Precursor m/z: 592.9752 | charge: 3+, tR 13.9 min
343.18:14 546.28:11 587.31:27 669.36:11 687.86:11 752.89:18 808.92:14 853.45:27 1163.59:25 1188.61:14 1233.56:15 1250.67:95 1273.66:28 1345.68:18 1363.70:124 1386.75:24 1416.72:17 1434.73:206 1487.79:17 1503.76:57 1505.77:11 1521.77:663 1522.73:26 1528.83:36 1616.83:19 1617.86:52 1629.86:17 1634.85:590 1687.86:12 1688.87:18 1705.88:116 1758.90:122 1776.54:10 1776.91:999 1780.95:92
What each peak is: 669.36: y6; 1163.59: y10; 1363.70: y12; 1434.73: y13; 1521.77: y14; 1634.85: y15; 1705.88: y16; 853.45: y16 2+; 1528.83: b15; 1629.86: b16; 1345.68: y12-H2O; 1416.72: y13-H2O; 1503.76: y14-H2O; 1616.83: y15-H2O; 808.92: y15-H2O 2+; 1687.86: y16-H2O; 1688.87: y16-NH3; 587.31: prec-NH3 3+
Candidate sequences:
#1 AALSALSNHKDLGIHTE	very strong
Calculated monoisotopic mass: 1775.9166 Da
Matched intensity: 56%
Bonds covered: 9 of 16
Protein match: Acetyl-CoA hydrolase (acer-1, Q18599)
Position in protein: 256-272
Taxon: Caenorhabditis elegans
Cleavage: one end was not made by the enzyme
Order taken from the database: L6-S7, N8-D11, L12-H15

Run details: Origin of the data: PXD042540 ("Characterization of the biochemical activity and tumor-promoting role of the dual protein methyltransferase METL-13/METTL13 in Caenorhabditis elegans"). Organism(s): Caenorhabditis elegans. Enzymatic digestion was performed using Glu-C.